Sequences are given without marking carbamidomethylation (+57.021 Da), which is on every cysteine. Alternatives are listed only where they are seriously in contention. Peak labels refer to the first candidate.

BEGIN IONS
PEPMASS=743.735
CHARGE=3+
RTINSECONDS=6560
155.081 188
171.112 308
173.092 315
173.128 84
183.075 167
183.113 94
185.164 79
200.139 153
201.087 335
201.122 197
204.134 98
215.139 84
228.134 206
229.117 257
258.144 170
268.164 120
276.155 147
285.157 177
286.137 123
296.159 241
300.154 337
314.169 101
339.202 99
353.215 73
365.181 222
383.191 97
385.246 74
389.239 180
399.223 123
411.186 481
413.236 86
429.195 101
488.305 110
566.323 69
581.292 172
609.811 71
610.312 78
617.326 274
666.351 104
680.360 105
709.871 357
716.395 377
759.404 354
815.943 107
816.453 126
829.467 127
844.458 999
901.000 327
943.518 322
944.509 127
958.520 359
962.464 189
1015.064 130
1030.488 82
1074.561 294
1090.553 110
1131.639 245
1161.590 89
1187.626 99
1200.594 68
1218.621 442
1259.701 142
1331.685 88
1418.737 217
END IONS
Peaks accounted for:
171.112	LG internal
173.092	a2
173.128	SI-CO internal
183.075	b2-H2O
183.113	SI-H2O internal
200.139	AK internal
201.087	b2
201.122	SI internal
229.117	LD internal
258.144	y2-H2O
276.155	y2
286.137	DLG internal
296.159	b3-H2O
300.154	ALD internal
314.169	b3
389.239	y3
399.223	LDLG internal
411.186	b4-H2O
413.236	ALDL internal
429.195	b4
488.305	y4
581.292	y10^2+
609.811	y11^2+
610.312	y11^2+ 13C
666.351	y12^2+
709.871	y13^2+
759.404	y14^2+
815.943	y15^2+
844.458	y16^2+
901.000	y17^2+
958.520	y18^2+
962.464	y8
1015.064	y19^2+
1090.553	y9
1161.590	y10
1200.594	y11-H2O
1218.621	y11
1331.685	y12
1418.737	y13
Putative peptide: EALDLGLVSIGAKDETEVLEK, 0.99
Modified residues: none | Monoisotopic mass: 2228.1788 Da | Matched intensity: 68% | Taxon: Bacillus atrophaeus | Order not shown by the fragments: E1-A2, D14-E17, E20-K21

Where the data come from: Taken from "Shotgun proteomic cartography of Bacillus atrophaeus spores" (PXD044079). The analysed material came from Bacillus atrophaeus ATCC 9372. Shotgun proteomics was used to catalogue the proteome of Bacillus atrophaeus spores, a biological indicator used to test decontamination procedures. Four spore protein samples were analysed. Digestion: trypsin. Measured on Q Exactive HF.